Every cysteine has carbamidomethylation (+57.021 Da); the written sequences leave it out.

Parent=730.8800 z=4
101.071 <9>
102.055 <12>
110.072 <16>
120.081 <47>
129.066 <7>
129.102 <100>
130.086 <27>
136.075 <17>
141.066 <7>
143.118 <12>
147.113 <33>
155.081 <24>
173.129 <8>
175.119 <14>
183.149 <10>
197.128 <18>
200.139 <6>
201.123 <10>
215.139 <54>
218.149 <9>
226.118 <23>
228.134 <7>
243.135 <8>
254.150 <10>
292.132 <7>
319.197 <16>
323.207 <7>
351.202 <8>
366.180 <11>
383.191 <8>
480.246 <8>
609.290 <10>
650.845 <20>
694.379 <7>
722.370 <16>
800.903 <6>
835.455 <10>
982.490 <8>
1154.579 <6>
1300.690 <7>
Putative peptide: ELPPGVEELLN[Deamidated]KGQDPLADRGEKDTAK
Posterior probability: 60%
Not ruled out: ELPPGVEELLNKGQDPLADRGEKDTAK isolated at M+1 (prob. 25%)
Either deamidation, or the instrument picked a heavier isotope.
Organism: Homo sapiens
Assigned peaks, taking the likeliest candidate:
101.071 <9> "Imm-Q"
102.055 <12> "a1"
110.072 <16> "unknown"
120.081 <47> "unknown"
129.066 <7> "unknown"
129.102 <100> "y1-H2O"
130.086 <27> "y1-NH3"
136.075 <17> "unknown"
141.066 <7> "unknown"
143.118 <12> "unknown"
147.113 <33> "y1"
155.081 <24> "unknown"
173.129 <8> "unknown"
175.119 <14> "unknown"
183.149 <10> "unknown"
197.128 <18> "unknown"
200.139 <6> "y2-H2O"
201.123 <10> "y2-NH3"
215.139 <54> "a2"
218.149 <9> "y2"
226.118 <23> "unknown"
228.134 <7> "unknown"
243.135 <8> "b2"
254.150 <10> "int. PGV"
292.132 <7> "unknown"
319.197 <16> "y3"
323.207 <7> "unknown"
351.202 <8> "int. PPGV"
366.180 <11> "y7-NH3++"
383.191 <8> "int. PGVE"
480.246 <8> "int. PPGVE"
609.290 <10> "int. PPGVEE"
650.845 <20> "y12++"
694.379 <7> "a7"
722.370 <16> "b7"
800.903 <6> "y15++"
835.455 <10> "unknown"
982.490 <8> "unknown"
1154.579 <6> "unknown"
1300.690 <7> "y12"

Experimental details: Sample: Homo sapiens. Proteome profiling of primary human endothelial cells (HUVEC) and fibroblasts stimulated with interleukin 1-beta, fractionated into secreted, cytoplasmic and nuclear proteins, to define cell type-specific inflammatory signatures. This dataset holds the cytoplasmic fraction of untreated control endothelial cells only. Sample conditions: strain: HUVEC (primary human umbilical vein endothelial cells); material: endothelial cells; extract: cytoplasmic protein fraction; treatment: untreated control; method: Q Exactive, data-dependent acquisition, label-free. Digestion enzyme: trypsin. Dissociation method: HCD.